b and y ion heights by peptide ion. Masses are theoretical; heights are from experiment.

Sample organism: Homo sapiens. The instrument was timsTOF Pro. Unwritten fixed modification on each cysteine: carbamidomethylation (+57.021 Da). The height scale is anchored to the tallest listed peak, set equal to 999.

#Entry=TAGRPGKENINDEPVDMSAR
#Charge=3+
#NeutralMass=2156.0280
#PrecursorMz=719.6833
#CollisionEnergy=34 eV
333.1881(421) [y3],
386.2146(766) [b4],
388.1920(999) [y7++],
456.2383(931) [b9++],
540.2889(616) [b6],
569.8018(654) [b11++],
579.2555(586) [y5],
627.3153(616) [b12++],
691.8366(961) [b13++],
775.3767(563) [y7],
847.4106(789) [b16++],
886.4176(496) [y16++],
904.4193(338) [y8],
911.4694(165) [b9],
992.9789(623) [y18++],
1019.4462(413) [y9],
1133.4891(496) [y10]

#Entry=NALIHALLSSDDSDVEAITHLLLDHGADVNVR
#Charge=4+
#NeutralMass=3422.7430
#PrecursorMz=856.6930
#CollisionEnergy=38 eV
299.1714(955) [b3],
434.2252(749) [y8++],
549.3143(785) [b5],
604.8228(820) [y11++],
620.3515(518) [b6],
661.3647(482) [y12++],
673.3628(419) [y6],
726.8519(500) [b14++],
730.3842(937) [y7],
733.4355(812) [b7],
776.3861(901) [b15++],
780.4181(999) [y14++],
846.5196(624) [b8],
872.4786(624) [y16++],
876.4260(428) [b17++],
933.5516(482) [b9],
936.9999(500) [y17++],
986.5342(687) [y18++],
1020.5837(571) [b10],
1087.5636(714) [y20++],
1202.5906(464) [y22++],
1208.6382(170) [y11],
1337.6696(410) [b13]

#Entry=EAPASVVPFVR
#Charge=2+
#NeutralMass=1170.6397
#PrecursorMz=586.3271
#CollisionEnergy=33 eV
298.1397(468) [b3],
518.3085(431) [y4],
617.3770(999) [y5],
716.4454(212) [y6],
803.4774(282) [y7],
874.5145(420) [y8],
971.5673(78) [y9]